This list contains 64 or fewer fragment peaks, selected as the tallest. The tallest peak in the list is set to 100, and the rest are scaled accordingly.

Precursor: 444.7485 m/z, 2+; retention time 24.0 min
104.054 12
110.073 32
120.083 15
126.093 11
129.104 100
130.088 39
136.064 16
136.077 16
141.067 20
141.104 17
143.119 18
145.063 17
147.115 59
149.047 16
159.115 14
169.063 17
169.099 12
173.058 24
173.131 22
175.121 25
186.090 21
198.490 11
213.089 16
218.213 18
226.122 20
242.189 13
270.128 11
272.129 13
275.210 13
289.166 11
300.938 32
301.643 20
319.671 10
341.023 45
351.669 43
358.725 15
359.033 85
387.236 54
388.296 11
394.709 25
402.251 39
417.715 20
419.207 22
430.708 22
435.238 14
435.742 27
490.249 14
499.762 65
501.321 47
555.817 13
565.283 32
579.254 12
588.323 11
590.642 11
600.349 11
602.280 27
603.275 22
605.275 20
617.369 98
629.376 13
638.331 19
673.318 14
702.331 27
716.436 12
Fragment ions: {"y1-H2O": 129.104, "y1-NH3": 130.088, "a2": 145.063, "y1": 147.115, "b2": 173.058, "b3": 272.129, "y2": 275.210, "y6^2+": 358.725, "y7^2+": 387.236, "y3": 388.296, "prec-H2O^2+": 435.742, "y5-NH3": 600.349, "y5": 617.369, "y6": 716.436}
Likeliest peptide: DGVDNLKK
P(correct): 99%
Molecular formula: C37H65N11O14; Theoretical neutral mass: 887.4712 Da; Error: +12.6 ppm; Backbone bonds with an ion: 6 of 7; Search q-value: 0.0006

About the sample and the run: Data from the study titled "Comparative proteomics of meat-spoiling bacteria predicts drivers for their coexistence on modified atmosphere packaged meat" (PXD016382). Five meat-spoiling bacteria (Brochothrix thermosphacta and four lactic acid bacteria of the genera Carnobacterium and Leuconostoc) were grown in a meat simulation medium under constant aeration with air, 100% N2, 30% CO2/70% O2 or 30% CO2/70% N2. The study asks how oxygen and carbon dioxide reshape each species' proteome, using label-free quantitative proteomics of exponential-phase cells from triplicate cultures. Conditions of this sample: material: bacterial cells; medium: meat simulation medium; time: exponential growth phase. The proteins were cleaved with trypsin. Instrument: Q Exactive HF-X (fragmentation by HCD).